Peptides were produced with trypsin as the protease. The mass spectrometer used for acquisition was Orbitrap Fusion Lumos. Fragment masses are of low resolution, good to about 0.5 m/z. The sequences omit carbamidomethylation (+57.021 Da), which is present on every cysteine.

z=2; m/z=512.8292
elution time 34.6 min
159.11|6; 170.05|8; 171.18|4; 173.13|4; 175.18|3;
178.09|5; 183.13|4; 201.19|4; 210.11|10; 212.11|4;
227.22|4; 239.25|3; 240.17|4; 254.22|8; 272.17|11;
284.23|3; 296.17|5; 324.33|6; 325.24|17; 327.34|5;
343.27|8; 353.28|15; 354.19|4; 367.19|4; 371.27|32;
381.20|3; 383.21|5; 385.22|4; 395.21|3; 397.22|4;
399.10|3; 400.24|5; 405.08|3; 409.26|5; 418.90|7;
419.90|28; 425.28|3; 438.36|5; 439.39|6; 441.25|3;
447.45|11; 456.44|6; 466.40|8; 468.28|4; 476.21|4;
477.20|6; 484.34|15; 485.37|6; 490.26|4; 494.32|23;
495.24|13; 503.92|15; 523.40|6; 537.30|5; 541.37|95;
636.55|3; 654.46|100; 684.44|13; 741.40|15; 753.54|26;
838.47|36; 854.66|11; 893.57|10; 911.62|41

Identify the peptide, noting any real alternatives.
IGTVLGIPVR, probability 99%

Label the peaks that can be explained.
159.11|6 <n/a>; 170.05|8 <n/a>; 171.18|4 <b2+>; 173.13|4 <n/a>; 175.18|3 <y1+>;
178.09|5 <n/a>; 183.13|4 <n/a>; 201.19|4 <n/a>; 210.11|10 <n/a>; 212.11|4 <n/a>;
227.22|4 <n/a>; 239.25|3 <n/a>; 240.17|4 <n/a>; 254.22|8 <b3-H2O+>; 272.17|11 <b3+>;
284.23|3 <n/a>; 296.17|5 <n/a>; 324.33|6 <n/a>; 325.24|17 <n/a>; 327.34|5 <n/a>;
343.27|8 <a4+>; 353.28|15 <b4-H2O+ or y3-H2O+>; 354.19|4 <n/a>; 367.19|4 <n/a>; 371.27|32 <y3+ or b4+>;
381.20|3 <n/a>; 383.21|5 <n/a>; 385.22|4 <n/a>; 395.21|3 <n/a>; 397.22|4 <n/a>;
399.10|3 <n/a>; 400.24|5 <n/a>; 405.08|3 <n/a>; 409.26|5 <n/a>; 418.90|7 <n/a>;
419.90|28 <n/a>; 425.28|3 <n/a>; 438.36|5 <n/a>; 439.39|6 <n/a>; 441.25|3 <n/a>;
447.45|11 <y9-H2O++>; 456.44|6 <n/a>; 466.40|8 <n/a>; 468.28|4 <n/a>; 476.21|4 <n/a>;
477.20|6 <n/a>; 484.34|15 <y4+ or b5+>; 485.37|6 <n/a>; 490.26|4 <n/a>; 494.32|23 <n/a>;
495.24|13 <n/a>; 503.92|15 <precursor-H2O++>; 523.40|6 <n/a>; 537.30|5 <n/a>; 541.37|95 <y5+>;
636.55|3 <n/a>; 654.46|100 <y6+>; 684.44|13 <n/a>; 741.40|15 <n/a>; 753.54|26 <y7+>;
838.47|36 <n/a>; 854.66|11 <y8+>; 893.57|10 <y9-H2O+>; 911.62|41 <y9+>